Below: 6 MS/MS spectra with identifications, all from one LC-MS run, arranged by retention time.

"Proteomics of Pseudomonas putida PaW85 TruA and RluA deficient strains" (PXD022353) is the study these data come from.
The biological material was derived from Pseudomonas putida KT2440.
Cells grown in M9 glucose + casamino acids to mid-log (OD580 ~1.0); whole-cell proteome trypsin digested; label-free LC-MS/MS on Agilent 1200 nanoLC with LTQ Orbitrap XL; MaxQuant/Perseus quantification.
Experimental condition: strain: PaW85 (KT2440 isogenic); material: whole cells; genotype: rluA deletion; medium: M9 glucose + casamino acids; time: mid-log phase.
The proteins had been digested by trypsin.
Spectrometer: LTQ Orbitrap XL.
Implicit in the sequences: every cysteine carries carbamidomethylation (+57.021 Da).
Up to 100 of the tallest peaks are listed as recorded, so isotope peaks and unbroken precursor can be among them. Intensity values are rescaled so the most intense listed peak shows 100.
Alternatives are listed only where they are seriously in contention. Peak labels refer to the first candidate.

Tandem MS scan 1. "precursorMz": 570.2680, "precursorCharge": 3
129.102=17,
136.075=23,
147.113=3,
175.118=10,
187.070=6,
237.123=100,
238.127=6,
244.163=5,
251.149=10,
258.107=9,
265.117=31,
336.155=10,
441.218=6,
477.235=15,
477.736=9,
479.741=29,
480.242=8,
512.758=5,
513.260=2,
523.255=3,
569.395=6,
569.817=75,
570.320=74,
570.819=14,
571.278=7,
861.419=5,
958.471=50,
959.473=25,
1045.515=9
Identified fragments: 175.118 (y1 +R), 441.218 (y3 +HE), 861.419 (y7), 958.471 (y8 +P), 479.741 (y8^2), 523.255 (y9^2 +S), 265.117 (b2 +TY), 336.155 (b3 +A), 237.123 (a2), 187.070 (GE internal), 258.107 (AGE internal), 136.075 (immonium Y), 238.127 (a2 iso1), 480.242 (y8^2 iso1), 959.473 (y8 iso1)
Sequences that fit:
- TYAAGEASPGTYVHER	highly likely
Modified residues: none; Intensity explained: 56%

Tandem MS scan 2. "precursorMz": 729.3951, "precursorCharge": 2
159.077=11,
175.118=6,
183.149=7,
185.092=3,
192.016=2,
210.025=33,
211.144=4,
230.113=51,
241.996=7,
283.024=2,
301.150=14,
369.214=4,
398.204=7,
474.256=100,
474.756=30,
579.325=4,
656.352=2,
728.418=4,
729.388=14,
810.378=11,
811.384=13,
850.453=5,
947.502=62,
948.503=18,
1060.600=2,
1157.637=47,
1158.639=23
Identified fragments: 175.118 (y1 +R), 850.453 (y7), 947.502 (y8 +P), 474.256 (y8^2), 1060.600 (y9 +L), 1157.637 (y10 +P), 579.325 (y10^2), 159.077 (b2 +SA), 230.113 (b3 +A), 301.150 (b4 +A), 398.204 (b5 +P), 183.149 (PL-CO internal), 211.144 (PL internal), 474.756 (y8^2 iso1), 948.503 (y8 iso1), 1158.639 (y10 iso1)
Sequences that fit:
- SAAAPLPPLAEQHR	almost certain
Modified residues: none; Intensity explained: 81%

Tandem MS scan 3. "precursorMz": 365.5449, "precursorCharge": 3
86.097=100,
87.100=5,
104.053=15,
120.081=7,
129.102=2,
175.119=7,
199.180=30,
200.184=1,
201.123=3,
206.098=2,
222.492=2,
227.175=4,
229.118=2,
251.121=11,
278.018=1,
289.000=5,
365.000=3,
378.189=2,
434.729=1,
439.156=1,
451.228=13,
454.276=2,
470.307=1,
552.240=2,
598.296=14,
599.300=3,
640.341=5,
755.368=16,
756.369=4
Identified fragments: 454.276 (y4), 640.341 (y6 +AD), 755.368 (y7 +D), 378.189 (y7^2), 434.729 (y8^2 +I), 227.175 (b2 +LL), 129.102 (y1-H2O), 199.180 (a2), 201.123 (ID-CO internal), 229.118 (ID internal), 439.156 (DADH internal), 86.097 (immonium L/I), 87.100 (immonium L/I iso1), 200.184 (a2 iso1), 756.369 (y7 iso1)
Sequences that fit:
- LLIDADHLGK	highly likely
Modified residues: none; Intensity explained: 67%

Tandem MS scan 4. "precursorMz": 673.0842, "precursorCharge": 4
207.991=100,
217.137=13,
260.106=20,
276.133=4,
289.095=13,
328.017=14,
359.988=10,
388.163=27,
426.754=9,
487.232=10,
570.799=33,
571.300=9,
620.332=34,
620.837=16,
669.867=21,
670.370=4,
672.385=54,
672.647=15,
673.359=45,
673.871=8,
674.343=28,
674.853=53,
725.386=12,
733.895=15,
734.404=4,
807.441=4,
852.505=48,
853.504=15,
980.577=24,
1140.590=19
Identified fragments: 852.505 (y8), 426.754 (y8^2), 1140.590 (y11 +CGA), 570.799 (y11^2), 620.332 (y12^2 +V), 669.867 (y13^2 +V), 733.895 (y14^2 +Q), 260.106 (b2 +VC), 388.163 (b3 +Q), 487.232 (b4 +V), 725.386 (y14-NH3^2), 276.133 (FQ internal), 289.095 (CQ internal), 571.300 (y11^2 iso1), 620.837 (y12^2 iso1), 670.370 (y13^2 iso1), 853.504 (y8 iso1)
Sequences that fit:
- VCQVSSGQETFQVVCGAPNARPGIK	highly likely
Modified residues: only the fixed ones; Intensity explained: 45%

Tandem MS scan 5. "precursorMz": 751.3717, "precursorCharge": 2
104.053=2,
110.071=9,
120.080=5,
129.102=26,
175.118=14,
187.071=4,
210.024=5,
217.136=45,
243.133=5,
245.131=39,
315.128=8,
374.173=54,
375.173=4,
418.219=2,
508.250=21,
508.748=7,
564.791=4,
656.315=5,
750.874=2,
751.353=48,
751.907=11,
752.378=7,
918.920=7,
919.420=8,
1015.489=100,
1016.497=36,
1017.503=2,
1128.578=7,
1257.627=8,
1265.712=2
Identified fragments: 175.118 (y1 +R), 1015.489 (y8), 508.250 (y8^2), 1128.578 (y9 +L), 564.791 (y9^2), 1257.627 (y10 +E), 245.131 (b2 +ML), 374.173 (b3 +E), 217.136 (a2), 243.133 (LE internal), 104.053 (immonium M), 110.071 (immonium H), 375.173 (b3 iso1), 508.748 (y8^2 iso1), 1016.497 (y8 iso1), 1017.503 (y8 iso2)
Sequences that fit:
- MLELPYNSLHER	highly likely
Modified residues: none; Intensity explained: 72%

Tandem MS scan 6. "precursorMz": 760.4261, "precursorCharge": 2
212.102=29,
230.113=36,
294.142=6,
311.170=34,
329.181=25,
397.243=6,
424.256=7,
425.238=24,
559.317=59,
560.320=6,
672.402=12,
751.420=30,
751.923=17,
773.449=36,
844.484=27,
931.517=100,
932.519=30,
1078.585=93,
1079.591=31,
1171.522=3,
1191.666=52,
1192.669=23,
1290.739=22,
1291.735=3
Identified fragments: 559.317 (y5), 672.402 (y6 +L), 773.449 (y7 +T), 844.484 (y8 +A), 931.517 (y9 +S), 1078.585 (y10 +F), 1191.666 (y11 +L), 1290.739 (y12 +V), 230.113 (b2 +QT), 329.181 (b3 +V), 212.102 (b2-H2O), 311.170 (b3-H2O), 424.256 (b4-H2O), 425.238 (b4-NH3), 751.420 (prec-H2O^2), 560.320 (y5 iso1), 751.923 (prec-H2O^2 iso1), 932.519 (y9 iso1), 1079.591 (y10 iso1), 1192.669 (y11 iso1), 1291.735 (y12 iso1)
Sequences that fit:
- QTVLFSATLPSSIR	almost certain
Modified residues: none; Intensity explained: 98%